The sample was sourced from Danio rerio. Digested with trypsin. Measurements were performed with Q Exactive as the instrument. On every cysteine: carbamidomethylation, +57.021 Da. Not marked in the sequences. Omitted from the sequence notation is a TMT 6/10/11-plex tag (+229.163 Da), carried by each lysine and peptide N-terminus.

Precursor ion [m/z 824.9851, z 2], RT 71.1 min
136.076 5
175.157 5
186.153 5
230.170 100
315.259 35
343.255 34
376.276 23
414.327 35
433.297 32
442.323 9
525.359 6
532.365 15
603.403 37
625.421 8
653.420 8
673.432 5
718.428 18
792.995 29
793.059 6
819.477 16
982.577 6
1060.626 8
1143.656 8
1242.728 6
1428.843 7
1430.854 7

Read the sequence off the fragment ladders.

Charge 2+ and m/z 824.9851 put the neutral mass of the precursor at 1647.956 Da.

y-ion series, C-terminus onward, starting at 19.018 (water plus a proton):
y1 376.276: +357.258 = K(+229.16)
y2 433.297: +57.021 = G
y3 532.365: +99.068 = V
y4 603.403: +71.038 = A
y5 718.428: +115.025 = D
y6 819.477: +101.049 = T
y? 1060.626: +241.149 = a gap that fits L/I + Q (order open)
Delta (MH+ - last y): 588.34 = a gap, not read here

b ladder, starting at 1.007 for a proton, read from the N-terminus:
b1 343.255: +342.248 = L/I with the terminal +229.16
b2 442.323: +99.068 = V

From b 442.323, y 1060.626 and the neutral mass: 147.02 = M(+15.99)

Reading, N- to C-terminus: LVM[+15.9949](241.149 Da)TDAVGK (unresolved stretches are given as masses). Any L could be I.

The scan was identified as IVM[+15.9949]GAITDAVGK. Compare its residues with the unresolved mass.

241.149 Da is GAI, whose residues add up to 241.143.
Its calculated mass is 1647.964 Da, and the precursor gives 1647.956.

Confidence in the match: very high
Annotation:
  230.170 intact tag
  603.403 y4
  414.327 a2
  315.259 a1
  343.255 b1
  433.297 y2
  792.995 parent-CH4SO^2
  376.276 y1
  718.428 y5
  819.477 y6
  532.365 y3
  442.323 b2
  653.420 b5-CH4SO
  1060.626 y9
  1143.656 y10-CH4SO
  1242.728 y11-CH4SO
  982.577 b8-CH4SO
  525.359 b3-CH4SO